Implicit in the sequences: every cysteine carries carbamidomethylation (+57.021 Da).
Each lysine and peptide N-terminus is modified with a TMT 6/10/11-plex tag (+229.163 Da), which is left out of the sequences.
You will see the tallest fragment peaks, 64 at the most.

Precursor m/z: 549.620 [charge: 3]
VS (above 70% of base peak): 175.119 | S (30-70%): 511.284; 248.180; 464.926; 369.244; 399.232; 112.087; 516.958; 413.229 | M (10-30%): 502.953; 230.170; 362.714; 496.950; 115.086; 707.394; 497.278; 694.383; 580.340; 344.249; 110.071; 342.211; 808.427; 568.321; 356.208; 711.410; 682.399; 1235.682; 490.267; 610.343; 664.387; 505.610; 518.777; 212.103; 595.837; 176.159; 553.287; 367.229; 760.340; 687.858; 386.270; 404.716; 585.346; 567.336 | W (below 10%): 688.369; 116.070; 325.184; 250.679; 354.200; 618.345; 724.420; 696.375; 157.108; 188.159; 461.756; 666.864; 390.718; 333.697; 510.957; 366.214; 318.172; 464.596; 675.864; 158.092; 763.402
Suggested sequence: RPNNNPGGS[+79.9663]LRR
Estimated probability: 99%
Modified residues: phosphorylation on S9 | Monoisotopic mass: 1645.8365 Da | Matched intensity: 38% | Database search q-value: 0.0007 | Protein: E3 ubiquitin-protein ligase TRIP12 (TRIP12, Q14669) | Residues: 4-15 | Termini: one end was not made by the enzyme | Stretches of unproven order: P2-N4, S9-R11
Annotation:
175.119 → y1
386.270 → b1
711.410 → b4
356.208 → b4++
413.229 → b5++
461.756 → b6++
490.267 → b7++
518.777 → b8++
157.108 → y1-H2O
158.092 → y1-NH3
724.420 → y7-H3PO4
362.714 → y7-H3PO4++
580.340 → b3-NH3
694.383 → b4-NH3
808.427 → b5-NH3
404.716 → b5-NH3++
553.287 → b9-H3PO4++
516.958 → prec-H3PO4+++
212.103 → int. PGG
112.087 → immonium R-NH3
230.170 → cleaved tag

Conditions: Derived from Homo sapiens. enzyme=trypsin. Spectra were acquired on Q Exactive.